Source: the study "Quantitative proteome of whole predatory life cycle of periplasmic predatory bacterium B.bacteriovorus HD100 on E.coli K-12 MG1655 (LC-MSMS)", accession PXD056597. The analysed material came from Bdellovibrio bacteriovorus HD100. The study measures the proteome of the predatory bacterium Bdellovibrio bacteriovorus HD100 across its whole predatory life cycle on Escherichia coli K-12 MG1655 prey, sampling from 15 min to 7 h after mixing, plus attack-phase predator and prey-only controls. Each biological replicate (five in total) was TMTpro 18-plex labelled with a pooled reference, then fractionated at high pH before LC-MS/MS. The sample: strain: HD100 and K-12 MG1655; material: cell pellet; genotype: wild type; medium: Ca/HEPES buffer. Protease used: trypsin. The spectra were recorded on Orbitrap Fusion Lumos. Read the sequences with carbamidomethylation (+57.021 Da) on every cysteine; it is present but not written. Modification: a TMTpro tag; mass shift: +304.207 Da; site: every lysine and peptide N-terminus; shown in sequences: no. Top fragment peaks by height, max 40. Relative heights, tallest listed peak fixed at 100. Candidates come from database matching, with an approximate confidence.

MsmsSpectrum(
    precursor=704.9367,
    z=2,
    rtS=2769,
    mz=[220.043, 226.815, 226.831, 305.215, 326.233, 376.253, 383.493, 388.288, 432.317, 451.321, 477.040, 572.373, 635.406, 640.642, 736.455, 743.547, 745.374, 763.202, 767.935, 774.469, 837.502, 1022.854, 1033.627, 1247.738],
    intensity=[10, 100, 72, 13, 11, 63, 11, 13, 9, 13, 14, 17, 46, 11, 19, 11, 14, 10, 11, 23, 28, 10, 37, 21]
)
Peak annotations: 451.321 is y_1 +K | 635.406 is y_3 +PS | 736.455 is y_4 +T | 837.502 is y_5 +T | 1033.627 is y_7 +PV | 376.253 is b_1 +A | 572.373 is b_3 +PV | 774.469 is b_5 +TT | 305.215 is cleaved tag
ID: APVTTPSK, 0.98
PTMs: only the fixed ones; Theoretical neutral mass: 1407.8583 Da; Error: +0.4 ppm; Matched intensity: 44%; Backbone bonds with an ion: 5 of 7; Species: Bdellovibrio bacteriovorus